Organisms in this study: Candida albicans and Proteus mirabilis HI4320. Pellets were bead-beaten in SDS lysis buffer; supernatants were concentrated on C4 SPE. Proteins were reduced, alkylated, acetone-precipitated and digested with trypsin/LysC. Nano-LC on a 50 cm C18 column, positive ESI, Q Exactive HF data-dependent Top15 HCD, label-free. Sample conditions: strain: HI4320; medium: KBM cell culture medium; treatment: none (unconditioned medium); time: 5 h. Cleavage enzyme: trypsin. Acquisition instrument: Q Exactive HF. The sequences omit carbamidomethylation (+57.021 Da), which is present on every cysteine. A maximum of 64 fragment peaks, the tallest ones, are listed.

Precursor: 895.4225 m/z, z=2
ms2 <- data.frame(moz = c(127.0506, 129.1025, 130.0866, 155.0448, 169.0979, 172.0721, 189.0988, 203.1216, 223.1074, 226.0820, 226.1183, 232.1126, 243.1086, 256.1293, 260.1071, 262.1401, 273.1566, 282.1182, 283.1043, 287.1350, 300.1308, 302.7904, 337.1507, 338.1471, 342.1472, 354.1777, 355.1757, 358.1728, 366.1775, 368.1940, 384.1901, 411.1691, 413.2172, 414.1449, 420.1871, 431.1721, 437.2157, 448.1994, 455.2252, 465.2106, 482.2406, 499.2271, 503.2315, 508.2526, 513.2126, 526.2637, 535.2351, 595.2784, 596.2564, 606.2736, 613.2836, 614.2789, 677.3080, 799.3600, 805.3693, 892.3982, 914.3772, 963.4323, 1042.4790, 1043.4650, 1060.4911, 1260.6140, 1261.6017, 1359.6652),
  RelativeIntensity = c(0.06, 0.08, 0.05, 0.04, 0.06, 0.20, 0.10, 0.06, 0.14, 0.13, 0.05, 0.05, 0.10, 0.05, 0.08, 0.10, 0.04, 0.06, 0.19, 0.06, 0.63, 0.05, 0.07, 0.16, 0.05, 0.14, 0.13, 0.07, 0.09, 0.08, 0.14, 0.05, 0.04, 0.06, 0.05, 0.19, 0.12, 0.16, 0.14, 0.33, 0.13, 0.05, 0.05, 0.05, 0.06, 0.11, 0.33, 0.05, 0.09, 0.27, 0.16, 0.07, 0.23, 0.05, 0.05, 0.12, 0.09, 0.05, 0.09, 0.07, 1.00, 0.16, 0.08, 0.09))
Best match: GNQMVSIPASQAASGEDK, probability 0.99
Modified residues: none
Theoretical neutral mass: 1788.8312 Da
Precursor mass error: -0.4 ppm
Cleavages seen: 13 of 17
Measured neutral mass: 1788.830 Da
Stretches of unproven order: G1-N2, S6-I7, G15-E16, D17-K18
Peak assignments:
262.1401 y2
448.1994 y4
535.2351 y5
606.2736 y6
677.3080 y7
805.3693 y8
892.3982 y9
963.4323 y10
1060.4911 y11
1260.6140 y13
1359.6652 y14
172.0721 b2
300.1308 b3
431.1721 b4
129.1025 y1-18
130.0866 y1-17
1042.4790 y11-18
1043.4650 y11-17
155.0448 b2-17
282.1182 b3-18
283.1043 b3-17
414.1449 b4-17
513.2126 b5-17
169.0979 internal PA
232.1126 internal QM-28
243.1086 internal NQ
256.1293 internal PAS
260.1071 internal QM
287.1350 internal ASQ
358.1728 internal ASQA
384.1901 internal PASQ
455.2252 internal PASQA
526.2637 internal PASQAA